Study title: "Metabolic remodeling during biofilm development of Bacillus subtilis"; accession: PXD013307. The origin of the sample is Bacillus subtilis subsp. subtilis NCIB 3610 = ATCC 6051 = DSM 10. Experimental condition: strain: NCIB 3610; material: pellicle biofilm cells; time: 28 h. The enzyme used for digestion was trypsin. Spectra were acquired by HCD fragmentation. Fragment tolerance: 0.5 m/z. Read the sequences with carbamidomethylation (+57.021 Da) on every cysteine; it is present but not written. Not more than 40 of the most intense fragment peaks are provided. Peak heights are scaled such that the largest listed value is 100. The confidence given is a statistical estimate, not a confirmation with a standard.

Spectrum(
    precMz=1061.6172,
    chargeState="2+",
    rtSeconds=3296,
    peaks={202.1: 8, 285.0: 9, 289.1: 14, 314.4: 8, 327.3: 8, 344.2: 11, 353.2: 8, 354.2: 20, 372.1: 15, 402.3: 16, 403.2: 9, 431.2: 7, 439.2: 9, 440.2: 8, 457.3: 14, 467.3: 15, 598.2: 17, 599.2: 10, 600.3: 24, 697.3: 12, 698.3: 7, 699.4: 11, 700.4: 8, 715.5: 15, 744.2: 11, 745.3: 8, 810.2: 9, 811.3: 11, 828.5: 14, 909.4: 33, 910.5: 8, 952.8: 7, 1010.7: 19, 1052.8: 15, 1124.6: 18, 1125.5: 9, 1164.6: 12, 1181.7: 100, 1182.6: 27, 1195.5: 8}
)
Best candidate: VANSITELIGNTPIVK(+70.04)LNR
Match confidence: fairly confident
Runners-up: none close
PTMs: butyrylation on K16; Explained intensity: 77%; Backbone bonds with an ion: 12 of 18; Species: Bacillus subtilis; Observed mass: 2121.220 Da; Stretches of unproven order: V1-N3, I5-E7, P13-I14, N18-R19
Ions assigned:
b3	285.0
y2	289.1
a4	344.2
b4-18	354.2
b4	372.1
y3	402.3
a5	457.3
b5-18	467.3
y4	600.3
b7-18	697.3
y5	699.4
b7	715.5
b8-18	810.2
b8-17	811.3
b8	828.5
y7	909.4
y7 iso1	910.5
y8	1010.7
p-18^2	1052.8
y9	1124.6
y9 iso1	1125.5
y10-17	1164.6
y10	1181.7
y10 iso1	1182.6
b12-18	1195.5